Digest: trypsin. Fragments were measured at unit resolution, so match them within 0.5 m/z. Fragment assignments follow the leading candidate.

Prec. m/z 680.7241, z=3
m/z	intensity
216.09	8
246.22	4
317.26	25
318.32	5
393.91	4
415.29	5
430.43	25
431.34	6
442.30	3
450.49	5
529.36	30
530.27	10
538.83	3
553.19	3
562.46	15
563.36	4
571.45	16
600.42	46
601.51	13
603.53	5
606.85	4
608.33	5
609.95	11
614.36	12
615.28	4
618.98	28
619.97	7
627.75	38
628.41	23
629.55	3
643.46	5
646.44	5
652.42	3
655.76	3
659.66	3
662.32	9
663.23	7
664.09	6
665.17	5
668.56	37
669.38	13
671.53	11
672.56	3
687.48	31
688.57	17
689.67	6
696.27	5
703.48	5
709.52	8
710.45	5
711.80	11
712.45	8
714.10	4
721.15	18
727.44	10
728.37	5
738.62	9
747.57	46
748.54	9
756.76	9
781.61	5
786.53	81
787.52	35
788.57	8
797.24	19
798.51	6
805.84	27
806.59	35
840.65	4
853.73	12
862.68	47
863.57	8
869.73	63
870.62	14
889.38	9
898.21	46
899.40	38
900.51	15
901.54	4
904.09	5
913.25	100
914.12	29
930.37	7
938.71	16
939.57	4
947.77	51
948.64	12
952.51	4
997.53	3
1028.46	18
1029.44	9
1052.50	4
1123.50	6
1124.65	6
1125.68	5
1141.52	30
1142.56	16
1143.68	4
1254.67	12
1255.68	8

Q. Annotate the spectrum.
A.
246.22,y2 +VK
317.26,y3 +A
430.43,y4 +L
529.36,y5 +V
600.42,y6 +A
687.48,y7 +S
786.53,y8 +V
714.10,y14++
869.73,y17++ +PTL
913.25,y18++ +S
216.09,b2 +NT
614.36,b6
727.44,b7 +L
798.51,b8 +A
1028.46,b10 +DD
1141.52,b11 +L
571.45,b11++
1254.67,b12 +I
627.75,b12++
721.15,b14++ +VS
756.76,b15++ +A
805.84,b16++ +V
862.68,b17++ +L
898.21,b18++ +A
947.77,b19++ +V
562.46,b11-H2O++
618.98,b12-H2O++
668.56,b13-H2O++
747.57,b15-H2O++
938.71,b19-H2O++
431.34,y4 M+1
530.27,y5 M+1
601.51,y6 M+1
615.28,b6 M+1
688.57,y7 M+1
728.37,b7 M+1
787.52,y8 M+1
1029.44,b10 M+1
1142.56,b11 M+1
1255.68,b12 M+1

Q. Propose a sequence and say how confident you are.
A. NTSPTLLADDLIVSAVLAVK - secure